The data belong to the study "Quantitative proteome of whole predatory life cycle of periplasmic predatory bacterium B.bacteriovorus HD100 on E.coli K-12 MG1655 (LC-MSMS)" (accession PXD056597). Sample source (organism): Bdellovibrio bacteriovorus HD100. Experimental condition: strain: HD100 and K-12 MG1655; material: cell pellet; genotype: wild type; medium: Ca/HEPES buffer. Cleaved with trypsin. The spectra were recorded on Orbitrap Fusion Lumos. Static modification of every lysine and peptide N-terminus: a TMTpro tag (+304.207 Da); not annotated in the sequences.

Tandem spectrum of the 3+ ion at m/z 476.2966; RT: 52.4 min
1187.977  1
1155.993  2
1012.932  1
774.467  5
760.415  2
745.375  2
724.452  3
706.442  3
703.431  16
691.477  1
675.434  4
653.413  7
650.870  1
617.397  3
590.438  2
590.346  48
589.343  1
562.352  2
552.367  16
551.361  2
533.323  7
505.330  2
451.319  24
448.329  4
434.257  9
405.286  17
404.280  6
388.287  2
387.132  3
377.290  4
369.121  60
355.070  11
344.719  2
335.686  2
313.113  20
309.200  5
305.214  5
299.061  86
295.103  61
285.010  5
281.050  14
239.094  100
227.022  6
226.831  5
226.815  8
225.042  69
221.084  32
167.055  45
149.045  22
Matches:
* EVGIATTK | near certain
Modifications: only the fixed ones
Elemental formula: C51[13C]14H113N11[15N]4O19
Precursor error: -0.6 ppm
Share of listed intensity explained: 20%
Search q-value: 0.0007
Source protein: ABC transporter, permease protein (Bd3411, Q6MHX3)
Organism: Bdellovibrio bacteriovorus
Stretches of unproven order: none
Marked peaks: 451.32 = y1, 552.37 = y2, 653.41 = y3, 724.45 = y4, 434.26 = b1, 533.32 = b2, 590.35 = b3, 703.43 = b4, 774.47 = b5, 706.44 = y4-H2O, 505.33 = a2, 562.35 = a3, 675.43 = a4, 305.21 = cleaved tag